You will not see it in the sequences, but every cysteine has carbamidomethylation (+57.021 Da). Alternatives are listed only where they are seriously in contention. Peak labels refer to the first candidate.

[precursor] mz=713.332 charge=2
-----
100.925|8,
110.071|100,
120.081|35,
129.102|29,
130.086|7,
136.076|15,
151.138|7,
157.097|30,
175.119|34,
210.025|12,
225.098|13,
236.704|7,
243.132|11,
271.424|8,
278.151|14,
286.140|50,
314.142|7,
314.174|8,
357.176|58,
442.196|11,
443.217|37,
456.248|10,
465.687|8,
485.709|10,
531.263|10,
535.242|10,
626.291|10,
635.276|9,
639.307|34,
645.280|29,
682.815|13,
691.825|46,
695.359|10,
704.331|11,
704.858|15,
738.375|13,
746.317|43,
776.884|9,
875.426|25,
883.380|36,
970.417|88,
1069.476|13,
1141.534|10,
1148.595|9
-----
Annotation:
175.119	y1
443.217	y3
645.280	y5
746.317	y6
883.380	y7
442.196	y7++
970.417	y8
485.709	y8++
1069.476	y9
535.242	y9++
635.276	y11++
157.097	b1
286.140	b2
357.176	b3
456.248	b4
626.291	y11-H2O++
129.102	a1
704.331	prec-H2O++
225.098	int SH
110.071	imm. H
What it could be:
* [Carbamyl]-LEAVSHTSDMHR (confidence 99%)
Modified residues: carbamylation on the N-terminus
Cleavages seen: 9 of 11
Order not fixed by the main ion series: S8-D9, M10-H11

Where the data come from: Origin (species): Homo sapiens. Sample details: material: cultured cells; method: SILAC triplex (light, medium, heavy), Q Exactive HCD DDA; mixed cell types: embryonic stem cells, embryonic stem cell-derived MSC, bone marrow-derived MSC; extract: cytosolic protein fraction; fraction: 7. Digestion of the proteins employed trypsin. MS/MS fragmentation: HCD.